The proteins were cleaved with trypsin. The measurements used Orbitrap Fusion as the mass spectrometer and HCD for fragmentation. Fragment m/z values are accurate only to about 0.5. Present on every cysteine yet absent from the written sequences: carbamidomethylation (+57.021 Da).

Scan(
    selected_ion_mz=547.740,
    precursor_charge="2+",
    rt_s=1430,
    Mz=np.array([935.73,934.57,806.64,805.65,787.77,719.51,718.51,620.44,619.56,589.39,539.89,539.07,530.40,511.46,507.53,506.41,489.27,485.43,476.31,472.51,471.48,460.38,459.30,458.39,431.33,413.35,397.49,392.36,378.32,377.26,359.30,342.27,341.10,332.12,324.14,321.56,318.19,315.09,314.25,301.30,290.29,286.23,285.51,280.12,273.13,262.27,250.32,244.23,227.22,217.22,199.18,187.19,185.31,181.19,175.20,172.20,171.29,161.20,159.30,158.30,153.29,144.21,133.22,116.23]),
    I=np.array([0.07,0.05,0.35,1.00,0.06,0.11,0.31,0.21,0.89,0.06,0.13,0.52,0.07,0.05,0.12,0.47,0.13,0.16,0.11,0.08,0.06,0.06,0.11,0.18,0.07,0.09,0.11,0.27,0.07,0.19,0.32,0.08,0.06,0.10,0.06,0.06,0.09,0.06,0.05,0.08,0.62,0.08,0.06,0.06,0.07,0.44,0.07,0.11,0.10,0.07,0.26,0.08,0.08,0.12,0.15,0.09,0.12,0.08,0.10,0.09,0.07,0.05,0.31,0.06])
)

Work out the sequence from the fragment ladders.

In neutral form, the 2+ precursor at m/z 547.740 has a mass of 1093.465 Da.

y series, read from the C-terminus, beginning at water plus a proton (19.018):
y1 175.20: +156.18 = R
y3 392.36: +217.16 = a mass that would fit C(+57.02) + G
y4 506.41: +114.05 = N
y5 619.56: +113.15 = L/I
y6 718.51: +98.95 = V
y7 805.65: +87.14 = S
y8 934.57: +128.92 = E
MH+ - last y ion: 159.90 = C(+57.02)

The b ions, taken from the N-terminus, build up from a proton (1.007):
b2 290.29: +289.28 = a mass that would fit C(+57.02) + E
b3 377.26: +86.97 = S
b4 476.31: +99.05 = V
b5 589.39: +113.08 = L/I

These steps get as far as CESVLN[217.16]R, leaving the gaps open. Leu and Ile weigh the same, so both are written L.

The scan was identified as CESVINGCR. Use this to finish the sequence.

217.16 = GC(+57.02) (calculated 217.052)
Total: 1093.464 Da calculated, 1093.465 Da from the precursor.

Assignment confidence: almost certain, 99%
Interpreted peaks:
m/z 133.22: a1
m/z 158.30: y1-NH3
m/z 175.20: y1
m/z 262.27: a2
m/z 290.29: b2
m/z 359.30: b3-H2O
m/z 377.26: b3
m/z 378.32: b3 M+1
m/z 392.36: y3
m/z 458.39: b4-H2O
m/z 476.31: b4
m/z 506.41: y4
m/z 507.53: y4 M+1
m/z 539.07: parent-H2O++
m/z 589.39: b5
m/z 619.56: y5
m/z 620.44: y5 M+1
m/z 718.51: y6
m/z 719.51: y6 M+1
m/z 805.65: y7
m/z 806.64: y7 M+1
m/z 934.57: y8